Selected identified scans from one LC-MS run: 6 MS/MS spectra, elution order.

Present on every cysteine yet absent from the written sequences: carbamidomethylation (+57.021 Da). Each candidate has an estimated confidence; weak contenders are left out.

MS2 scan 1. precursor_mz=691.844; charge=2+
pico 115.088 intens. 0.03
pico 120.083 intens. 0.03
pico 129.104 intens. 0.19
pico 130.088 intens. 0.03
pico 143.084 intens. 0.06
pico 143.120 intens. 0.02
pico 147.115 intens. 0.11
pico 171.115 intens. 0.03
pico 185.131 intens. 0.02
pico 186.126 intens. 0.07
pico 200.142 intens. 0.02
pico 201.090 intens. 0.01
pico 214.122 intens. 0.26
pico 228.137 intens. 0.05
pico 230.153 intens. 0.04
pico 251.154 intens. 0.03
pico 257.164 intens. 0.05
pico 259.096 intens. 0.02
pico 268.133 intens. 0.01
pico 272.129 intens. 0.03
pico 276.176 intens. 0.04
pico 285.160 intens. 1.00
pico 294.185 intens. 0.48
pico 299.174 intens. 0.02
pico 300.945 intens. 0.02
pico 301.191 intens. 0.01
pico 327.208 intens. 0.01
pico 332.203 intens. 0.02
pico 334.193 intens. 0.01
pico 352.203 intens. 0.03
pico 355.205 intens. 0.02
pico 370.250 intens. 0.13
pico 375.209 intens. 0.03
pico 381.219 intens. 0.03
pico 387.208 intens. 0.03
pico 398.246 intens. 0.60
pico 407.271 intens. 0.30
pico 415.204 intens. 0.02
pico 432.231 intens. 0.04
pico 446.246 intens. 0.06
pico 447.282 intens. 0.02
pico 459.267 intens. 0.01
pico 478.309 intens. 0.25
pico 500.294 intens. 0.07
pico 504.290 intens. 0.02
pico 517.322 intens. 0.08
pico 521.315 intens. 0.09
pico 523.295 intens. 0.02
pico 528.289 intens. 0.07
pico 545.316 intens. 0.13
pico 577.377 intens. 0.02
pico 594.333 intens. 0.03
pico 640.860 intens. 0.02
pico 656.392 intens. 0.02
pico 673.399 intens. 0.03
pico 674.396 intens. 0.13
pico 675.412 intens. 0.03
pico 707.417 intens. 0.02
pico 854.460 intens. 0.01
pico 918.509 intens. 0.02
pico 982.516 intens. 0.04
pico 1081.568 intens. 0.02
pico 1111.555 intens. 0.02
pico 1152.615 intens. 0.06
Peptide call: AAEEGAM[Oxidation]IANYVK - 0.90
Cleavages seen: 8 of 12
Neutral mass: 1381.673 Da
Ions assigned: a2+ (115.088); y1-H2O+ (129.104); y1-NH3+ (130.088); b2+ (143.084); y1+ (147.115); b3+ (272.129); y4+ (523.295); y5+ (594.333); y6+ (707.417); y7+ (854.460); y9+ (982.516); y10+ (1111.555)

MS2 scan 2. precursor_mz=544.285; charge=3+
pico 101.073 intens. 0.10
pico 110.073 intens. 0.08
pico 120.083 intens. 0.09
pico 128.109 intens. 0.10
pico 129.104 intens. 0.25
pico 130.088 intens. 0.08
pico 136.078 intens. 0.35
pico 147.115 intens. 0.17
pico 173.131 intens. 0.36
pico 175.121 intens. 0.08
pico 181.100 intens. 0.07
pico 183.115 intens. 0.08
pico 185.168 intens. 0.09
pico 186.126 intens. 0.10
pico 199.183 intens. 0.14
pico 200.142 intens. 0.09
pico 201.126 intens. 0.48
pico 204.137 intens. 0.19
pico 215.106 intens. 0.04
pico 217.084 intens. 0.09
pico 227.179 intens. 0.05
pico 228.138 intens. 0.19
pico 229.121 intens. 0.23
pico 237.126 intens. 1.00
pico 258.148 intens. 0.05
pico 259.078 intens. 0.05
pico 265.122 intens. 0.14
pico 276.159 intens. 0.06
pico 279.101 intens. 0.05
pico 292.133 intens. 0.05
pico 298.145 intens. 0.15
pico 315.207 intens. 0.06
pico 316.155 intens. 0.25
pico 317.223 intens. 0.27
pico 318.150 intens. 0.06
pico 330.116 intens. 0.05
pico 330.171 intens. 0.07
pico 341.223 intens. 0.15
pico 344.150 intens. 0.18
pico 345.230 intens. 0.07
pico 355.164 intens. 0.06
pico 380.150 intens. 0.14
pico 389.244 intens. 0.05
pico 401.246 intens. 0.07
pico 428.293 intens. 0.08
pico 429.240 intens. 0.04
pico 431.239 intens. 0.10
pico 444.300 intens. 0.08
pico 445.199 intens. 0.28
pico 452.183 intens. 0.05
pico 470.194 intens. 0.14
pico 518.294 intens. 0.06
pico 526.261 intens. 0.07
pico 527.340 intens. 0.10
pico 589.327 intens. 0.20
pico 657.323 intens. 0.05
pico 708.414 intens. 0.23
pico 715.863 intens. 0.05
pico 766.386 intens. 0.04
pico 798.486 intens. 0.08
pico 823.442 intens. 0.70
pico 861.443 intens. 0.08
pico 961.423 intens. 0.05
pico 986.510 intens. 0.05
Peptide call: VTVELKDQYYNMK - 0.90
Cleavages seen: 5 of 12
Neutral mass: 1629.833 Da
Ions assigned: immonium Q (101.073); y1-H2O+ (129.104); y1-NH3+ (130.088); immonium Y (136.078); y1+ (147.115); a2+ (173.131); b2-H2O+ (183.115); b2+ (201.126); a4+ (401.246); b4+ (429.240); y10-H2O++ (657.323); y11++ (715.863); y12++ (766.386); y7+ (961.423)
Likely co-fragmented peptide: TYDYTVGIR [z=2] - y1+ (175.121); b2+ (265.122); y3+ (345.230); b3+ (380.150); y4+ (444.300); y6+ (708.414); y7+ (823.442); y8+ (986.510)

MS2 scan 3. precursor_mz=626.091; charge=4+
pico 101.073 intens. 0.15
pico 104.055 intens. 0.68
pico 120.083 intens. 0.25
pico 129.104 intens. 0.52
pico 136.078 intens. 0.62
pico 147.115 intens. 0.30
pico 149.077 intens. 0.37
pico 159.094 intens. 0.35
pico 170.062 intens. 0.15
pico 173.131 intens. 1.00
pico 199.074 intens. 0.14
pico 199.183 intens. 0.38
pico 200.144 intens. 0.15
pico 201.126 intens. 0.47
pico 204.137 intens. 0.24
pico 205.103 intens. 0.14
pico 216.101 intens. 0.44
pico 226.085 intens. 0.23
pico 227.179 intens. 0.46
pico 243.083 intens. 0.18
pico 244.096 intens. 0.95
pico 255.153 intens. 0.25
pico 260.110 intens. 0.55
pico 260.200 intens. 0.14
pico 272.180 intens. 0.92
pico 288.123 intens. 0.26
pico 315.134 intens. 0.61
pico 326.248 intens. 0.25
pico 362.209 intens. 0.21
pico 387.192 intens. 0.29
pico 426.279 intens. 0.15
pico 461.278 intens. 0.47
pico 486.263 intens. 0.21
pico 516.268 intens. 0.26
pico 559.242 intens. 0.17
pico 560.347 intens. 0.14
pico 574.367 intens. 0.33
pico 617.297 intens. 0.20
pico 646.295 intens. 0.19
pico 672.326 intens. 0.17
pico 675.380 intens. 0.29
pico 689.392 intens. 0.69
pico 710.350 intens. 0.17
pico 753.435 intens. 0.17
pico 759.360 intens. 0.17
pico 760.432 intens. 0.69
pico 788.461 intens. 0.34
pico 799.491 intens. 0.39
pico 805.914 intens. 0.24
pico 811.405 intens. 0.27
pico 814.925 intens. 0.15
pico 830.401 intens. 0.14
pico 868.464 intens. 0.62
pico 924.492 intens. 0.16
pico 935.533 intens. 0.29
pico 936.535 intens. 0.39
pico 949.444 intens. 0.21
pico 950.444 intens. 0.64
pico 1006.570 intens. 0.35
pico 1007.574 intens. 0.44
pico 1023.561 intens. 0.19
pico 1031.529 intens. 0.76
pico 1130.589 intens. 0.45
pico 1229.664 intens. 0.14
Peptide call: KDEADLSAQTAKPSVSLADLSNLK - 0.90
Cleavages seen: 11 of 23
Neutral mass: 2500.335 Da
Ions assigned: immonium Q (101.073); y1-H2O+ (129.104); y1+ (147.115); y2+ (260.200); y4+ (461.278); b5+ (559.242); y5+ (574.367); b6+ (672.326); y6+ (689.392); b7+ (759.360); y7+ (760.432); b16-H2O++ (805.914); b16++ (814.925); b8+ (830.401)
Likely co-fragmented peptide: LIVITGASSGFGK [z=2] - y2+ (204.137); b2+ (227.179); b3+ (326.248); y9+ (811.405); y10+ (924.492); y11+ (1023.561)

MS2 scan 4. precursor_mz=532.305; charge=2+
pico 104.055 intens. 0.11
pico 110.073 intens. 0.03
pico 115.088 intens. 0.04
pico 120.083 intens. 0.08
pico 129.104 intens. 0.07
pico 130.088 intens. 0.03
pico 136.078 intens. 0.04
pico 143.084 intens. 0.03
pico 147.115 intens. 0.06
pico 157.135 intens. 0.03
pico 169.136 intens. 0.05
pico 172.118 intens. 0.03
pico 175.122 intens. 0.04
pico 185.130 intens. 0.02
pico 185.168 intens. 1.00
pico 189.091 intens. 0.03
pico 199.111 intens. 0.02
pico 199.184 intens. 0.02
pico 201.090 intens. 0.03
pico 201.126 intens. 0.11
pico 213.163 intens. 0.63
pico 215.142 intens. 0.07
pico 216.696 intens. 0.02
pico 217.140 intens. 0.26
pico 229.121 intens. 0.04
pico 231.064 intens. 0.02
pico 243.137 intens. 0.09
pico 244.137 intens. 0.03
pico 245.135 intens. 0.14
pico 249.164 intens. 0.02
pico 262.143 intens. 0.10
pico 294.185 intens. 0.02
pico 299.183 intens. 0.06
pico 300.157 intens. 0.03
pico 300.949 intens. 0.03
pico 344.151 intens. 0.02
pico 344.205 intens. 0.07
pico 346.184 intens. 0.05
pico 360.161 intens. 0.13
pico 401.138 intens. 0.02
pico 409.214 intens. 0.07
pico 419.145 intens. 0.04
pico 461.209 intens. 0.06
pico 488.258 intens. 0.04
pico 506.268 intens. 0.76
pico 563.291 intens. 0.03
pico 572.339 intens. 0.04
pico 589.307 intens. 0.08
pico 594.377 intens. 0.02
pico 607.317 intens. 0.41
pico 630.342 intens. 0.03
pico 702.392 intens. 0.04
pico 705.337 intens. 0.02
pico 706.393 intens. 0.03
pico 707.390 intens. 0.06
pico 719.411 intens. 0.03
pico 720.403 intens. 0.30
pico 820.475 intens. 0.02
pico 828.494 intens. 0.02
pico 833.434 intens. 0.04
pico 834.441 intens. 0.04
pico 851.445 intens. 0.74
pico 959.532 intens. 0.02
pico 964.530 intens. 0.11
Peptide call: VLMITPFDK - 0.99
Cleavages seen: 8 of 8
Neutral mass: 1062.595 Da
Ions assigned: immonium M (104.055); immonium F (120.083); y1-H2O+ (129.104); y1-NH3+ (130.088); y1+ (147.115); a2+ (185.168); TP internal (199.111); b2+ (213.163); IT internal (215.142); LM-CO internal (217.140); LM internal (245.135); y2+ (262.143); b3+ (344.205); MIT internal (346.184); PFD internal (360.161); y3+ (409.214); TPFD internal (461.209); y4-H2O+ (488.258); y4+ (506.268); y5-H2O+ (589.307); y5+ (607.317); y6-H2O+ (702.392); y6+ (720.403); y7-H2O+ (833.434); y7+ (851.445); y8+ (964.530)

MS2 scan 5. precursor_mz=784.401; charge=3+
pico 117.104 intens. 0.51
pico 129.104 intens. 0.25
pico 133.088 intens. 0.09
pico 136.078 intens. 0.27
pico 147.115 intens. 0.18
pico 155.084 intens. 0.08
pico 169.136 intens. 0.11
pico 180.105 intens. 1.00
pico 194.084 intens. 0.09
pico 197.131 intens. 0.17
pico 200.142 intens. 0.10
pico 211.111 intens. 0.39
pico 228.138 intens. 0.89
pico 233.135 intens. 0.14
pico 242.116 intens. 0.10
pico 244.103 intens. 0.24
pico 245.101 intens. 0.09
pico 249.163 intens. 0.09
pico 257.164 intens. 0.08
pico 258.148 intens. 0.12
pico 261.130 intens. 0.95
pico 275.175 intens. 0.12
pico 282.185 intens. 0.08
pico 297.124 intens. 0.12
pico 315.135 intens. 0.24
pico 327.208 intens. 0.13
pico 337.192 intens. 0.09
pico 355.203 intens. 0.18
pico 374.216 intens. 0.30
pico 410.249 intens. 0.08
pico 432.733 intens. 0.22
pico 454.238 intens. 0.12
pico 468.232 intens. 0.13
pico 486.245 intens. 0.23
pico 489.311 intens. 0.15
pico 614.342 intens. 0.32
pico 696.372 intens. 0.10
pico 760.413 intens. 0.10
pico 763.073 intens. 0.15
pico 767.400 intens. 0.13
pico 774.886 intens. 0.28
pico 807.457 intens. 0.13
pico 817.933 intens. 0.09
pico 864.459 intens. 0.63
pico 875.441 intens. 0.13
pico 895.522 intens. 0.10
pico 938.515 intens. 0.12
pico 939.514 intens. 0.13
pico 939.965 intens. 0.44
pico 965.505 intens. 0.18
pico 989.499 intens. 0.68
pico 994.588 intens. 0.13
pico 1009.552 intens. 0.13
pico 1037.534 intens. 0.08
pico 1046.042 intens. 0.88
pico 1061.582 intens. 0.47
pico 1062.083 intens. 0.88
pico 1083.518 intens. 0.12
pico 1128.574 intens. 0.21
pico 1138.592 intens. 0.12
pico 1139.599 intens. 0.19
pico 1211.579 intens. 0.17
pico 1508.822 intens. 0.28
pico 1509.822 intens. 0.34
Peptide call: IM[Oxidation]IVEDDETIRDTISDTLQK - 0.90
Cleavages seen: 9 of 19
Neutral mass: 2350.181 Da
Ions assigned: y1-H2O+ (129.104); y1+ (147.115); b2-CH4SO+ (197.131); a2+ (233.135); y2-H2O+ (257.164); y2-NH3+ (258.148); b2+ (261.130); y2+ (275.175); b3+ (374.216); y4+ (489.311); y13++ (760.413); prec-CH4SO+++ (763.073); y14++ (817.933); y15++ (875.441); y16++ (939.965); y17++ (989.499); y18-NH3++ (1037.534); y18++ (1046.042)

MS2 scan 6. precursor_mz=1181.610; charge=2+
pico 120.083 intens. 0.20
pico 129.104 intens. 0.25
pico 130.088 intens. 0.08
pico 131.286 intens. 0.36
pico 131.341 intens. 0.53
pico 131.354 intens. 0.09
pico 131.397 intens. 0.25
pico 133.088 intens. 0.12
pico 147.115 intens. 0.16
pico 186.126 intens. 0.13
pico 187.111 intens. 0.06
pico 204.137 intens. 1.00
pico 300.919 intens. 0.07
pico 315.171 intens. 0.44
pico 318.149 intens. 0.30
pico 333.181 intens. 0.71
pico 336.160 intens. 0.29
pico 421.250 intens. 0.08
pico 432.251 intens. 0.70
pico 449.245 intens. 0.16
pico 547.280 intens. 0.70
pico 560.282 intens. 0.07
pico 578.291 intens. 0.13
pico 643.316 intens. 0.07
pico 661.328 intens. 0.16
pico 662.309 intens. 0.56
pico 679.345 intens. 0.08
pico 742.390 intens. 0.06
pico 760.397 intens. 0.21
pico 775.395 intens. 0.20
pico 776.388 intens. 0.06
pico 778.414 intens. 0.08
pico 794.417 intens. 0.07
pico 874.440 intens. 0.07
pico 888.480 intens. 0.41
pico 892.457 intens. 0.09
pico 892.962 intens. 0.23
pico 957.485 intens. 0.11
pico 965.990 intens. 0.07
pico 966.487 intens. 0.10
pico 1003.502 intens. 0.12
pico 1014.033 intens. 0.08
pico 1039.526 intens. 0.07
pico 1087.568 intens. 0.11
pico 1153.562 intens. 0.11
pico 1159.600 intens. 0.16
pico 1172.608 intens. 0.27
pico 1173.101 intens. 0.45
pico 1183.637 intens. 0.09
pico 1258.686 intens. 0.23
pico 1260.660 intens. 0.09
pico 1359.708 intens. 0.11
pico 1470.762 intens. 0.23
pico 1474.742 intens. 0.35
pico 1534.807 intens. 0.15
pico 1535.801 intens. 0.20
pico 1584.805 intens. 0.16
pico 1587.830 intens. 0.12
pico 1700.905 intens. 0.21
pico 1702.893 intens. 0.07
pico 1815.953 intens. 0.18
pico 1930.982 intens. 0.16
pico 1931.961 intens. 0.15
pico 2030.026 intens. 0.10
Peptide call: TSFIETVNPDRVDLIDDVEGK - 0.99
Cleavages seen: 17 of 20
Neutral mass: 2361.205 Da
Ions assigned: immonium F (120.083); y1-H2O+ (129.104); y1-NH3+ (130.088); y1+ (147.115); y2-H2O+ (186.126); y2-NH3+ (187.111); y2+ (204.137); y3-H2O+ (315.171); b3-H2O+ (318.149); y3+ (333.181); b3+ (336.160); a4+ (421.250); y4+ (432.251); b4+ (449.245); y5+ (547.280); b5-H2O+ (560.282); b5+ (578.291); b6-H2O+ (661.328); y6+ (662.309); b6+ (679.345); b7-H2O+ (760.397); y7+ (775.395); b7+ (778.414); b14++ (794.417); b8-H2O+ (874.440); y8+ (888.480); b8+ (892.457); y16++ (892.962); y17++ (957.485); b17++ (965.990); b17++ isotope (966.487); y9+ (1003.502); y18++ (1014.033); y19++ (1087.568); prec-H2O++ (1172.608); prec-NH3++ (1173.101); y11+ (1258.686); b12+ (1359.708); y13+ (1470.762); b13+ (1474.742); y14+ (1584.805); b14+ (1587.830); b15+ (1700.905); b16+ (1815.953); b17+ (1930.982); b18+ (2030.026)

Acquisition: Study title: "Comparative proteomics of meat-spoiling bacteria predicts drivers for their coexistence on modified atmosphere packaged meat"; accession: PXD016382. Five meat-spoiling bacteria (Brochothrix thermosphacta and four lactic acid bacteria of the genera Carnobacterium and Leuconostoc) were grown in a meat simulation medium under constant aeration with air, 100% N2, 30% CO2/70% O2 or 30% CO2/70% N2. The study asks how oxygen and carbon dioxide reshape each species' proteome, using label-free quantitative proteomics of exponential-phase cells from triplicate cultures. Sample conditions: material: bacterial cells; medium: meat simulation medium; time: exponential growth phase. enzyme=trypsin. Instrument used: Q Exactive HF-X. Fragmentation used: HCD.